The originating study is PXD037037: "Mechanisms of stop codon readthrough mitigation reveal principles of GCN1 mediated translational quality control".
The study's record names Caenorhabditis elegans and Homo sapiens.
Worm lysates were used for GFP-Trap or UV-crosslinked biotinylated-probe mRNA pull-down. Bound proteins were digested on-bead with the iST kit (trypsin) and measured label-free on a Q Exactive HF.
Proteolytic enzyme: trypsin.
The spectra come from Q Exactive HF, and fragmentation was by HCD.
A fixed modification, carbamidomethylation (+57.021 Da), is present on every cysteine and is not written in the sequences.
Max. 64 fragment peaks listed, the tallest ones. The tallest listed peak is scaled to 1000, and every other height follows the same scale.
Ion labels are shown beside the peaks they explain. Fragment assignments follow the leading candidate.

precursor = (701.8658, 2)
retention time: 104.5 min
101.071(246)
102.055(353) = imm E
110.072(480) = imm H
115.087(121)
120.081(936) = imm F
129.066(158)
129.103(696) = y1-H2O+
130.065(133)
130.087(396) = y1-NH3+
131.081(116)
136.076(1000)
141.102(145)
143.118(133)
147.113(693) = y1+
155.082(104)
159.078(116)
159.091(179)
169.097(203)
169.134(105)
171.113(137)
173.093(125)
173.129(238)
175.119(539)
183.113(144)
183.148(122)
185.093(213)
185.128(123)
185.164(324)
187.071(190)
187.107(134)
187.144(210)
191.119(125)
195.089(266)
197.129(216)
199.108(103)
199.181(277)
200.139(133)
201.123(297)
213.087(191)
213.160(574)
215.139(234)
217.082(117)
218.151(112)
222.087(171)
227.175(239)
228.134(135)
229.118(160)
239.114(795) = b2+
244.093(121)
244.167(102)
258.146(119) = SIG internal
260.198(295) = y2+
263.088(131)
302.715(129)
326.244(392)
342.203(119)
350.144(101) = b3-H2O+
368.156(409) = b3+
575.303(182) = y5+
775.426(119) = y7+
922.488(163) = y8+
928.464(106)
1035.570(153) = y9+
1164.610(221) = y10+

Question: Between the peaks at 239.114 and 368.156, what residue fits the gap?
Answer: The difference is 129.042, which corresponds to glutamate (E), residue mass 129.043.

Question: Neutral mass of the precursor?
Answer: From (m/z − 1.00728) × 2 we get 1401.717 Da.

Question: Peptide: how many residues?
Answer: Peptide length = 12 residues.

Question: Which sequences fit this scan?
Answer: THEIFSIGEELK
Confidence: 0.99
Close rivals: none in contention

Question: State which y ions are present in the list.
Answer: y1, y2, y5, y7, y8, y9 and y10.

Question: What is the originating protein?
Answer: Phorbol-ester/DAG-type domain-containing protein (citk-1, Q9XVH4, Caenorhabditis elegans), residues 161 to 172.

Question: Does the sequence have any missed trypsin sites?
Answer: No missed sites.

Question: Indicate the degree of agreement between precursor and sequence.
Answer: The error is +2.2 ppm, given a calculated m/z of 701.8643.